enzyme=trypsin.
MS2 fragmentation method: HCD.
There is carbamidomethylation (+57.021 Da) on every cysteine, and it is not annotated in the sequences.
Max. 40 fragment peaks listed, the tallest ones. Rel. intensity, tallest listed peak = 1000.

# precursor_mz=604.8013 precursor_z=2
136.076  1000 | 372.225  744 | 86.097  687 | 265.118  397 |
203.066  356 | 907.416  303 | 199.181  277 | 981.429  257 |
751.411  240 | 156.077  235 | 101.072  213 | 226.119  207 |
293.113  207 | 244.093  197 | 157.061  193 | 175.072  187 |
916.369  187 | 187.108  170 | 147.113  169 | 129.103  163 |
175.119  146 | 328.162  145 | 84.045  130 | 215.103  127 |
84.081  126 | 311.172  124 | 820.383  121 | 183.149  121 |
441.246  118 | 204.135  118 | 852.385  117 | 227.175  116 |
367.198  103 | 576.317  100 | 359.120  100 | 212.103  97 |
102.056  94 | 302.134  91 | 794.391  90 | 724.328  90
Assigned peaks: 156.077 y1 +H | 328.162 y3 +TA | 441.246 y4 +I | 751.411 y7 +PNV | 215.103 b2 +VD | 187.108 a2 | 311.172 internal PNV | 359.120 internal DQD | 84.045 imm. Q-NH3 | 86.097 imm. L/I | 101.072 imm. Q
Top candidate: VDQDPNVITAH, probability 85%
Molecular formula: C51H81N15O19
Calculated mass: 1207.5833 Da
Precursor error: +3.9 ppm
Matched intensity: 26%
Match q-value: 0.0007
Order not fixed by the main ion series: V1-D2, Q3-D4, P5-V7, T9-A10